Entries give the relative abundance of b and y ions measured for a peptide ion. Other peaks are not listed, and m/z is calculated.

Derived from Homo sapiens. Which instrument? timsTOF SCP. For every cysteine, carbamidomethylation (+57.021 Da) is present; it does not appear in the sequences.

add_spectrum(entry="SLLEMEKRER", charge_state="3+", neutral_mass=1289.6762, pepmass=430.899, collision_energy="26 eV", mz_values=np.array([294.6824,304.1616,314.2074,359.2037,416.2177,424.7240,443.2500,460.2627,489.2453,545.7873,588.3576,602.3293,717.4002,831.4280,848.4407]), intensity_values=np.array([0.57,0.46,0.34,0.50,0.37,1.00,0.20,0.43,0.54,0.89,0.23,0.46,0.15,0.18,0.06]), ann=["y4^2+","y2","b3","y5^2+","b7^2+","y6^2+","b4","y3","y7^2+","y8^2+","y4","y9^2+","y5","b7","y6"])

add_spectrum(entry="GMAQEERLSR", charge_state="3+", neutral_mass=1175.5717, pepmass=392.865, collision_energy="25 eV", mz_values=np.array([266.1717,330.6930,375.2350,395.2143,459.2436,494.7621,560.2824,646.2501,789.4213]), intensity_values=np.array([0.49,0.45,0.20,0.71,0.68,1.00,0.34,0.27,0.25]), ann=["y4^2+","y5^2+","y3","y6^2+","y7^2+","y8^2+","y9^2+","b6","y6"])

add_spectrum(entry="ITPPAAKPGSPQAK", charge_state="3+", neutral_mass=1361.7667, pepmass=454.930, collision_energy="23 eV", mz_values=np.array([342.6874,526.2984,530.2933,574.8248,587.3148,684.3675]), intensity_values=np.array([0.37,0.58,0.32,1.00,0.34,0.36]), ann=["y7^2+","y11^2+","y5","y12^2+","y6","y7"])

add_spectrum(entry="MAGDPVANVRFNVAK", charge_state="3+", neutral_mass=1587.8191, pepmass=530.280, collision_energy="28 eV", mz_values=np.array([218.1499,317.2183,375.1333,417.2532,472.1860,509.7932,559.3275,571.2545,578.3297,607.8538,665.3673,693.8781,729.3966,734.4308,833.4992,947.5421,1018.5792,1117.6477]), intensity_values=np.array([0.33,0.23,0.33,0.55,0.45,0.52,0.21,0.18,0.40,1.00,0.42,0.51,0.44,0.21,0.18,0.36,0.46,0.05]), ann=["y2","y3","b4","y7^2+","b5","y9^2+","y10^2+","b6","y5","y11^2+","y12^2+","y13^2+","y14^2+","y6","y7","y8","y9","y10"])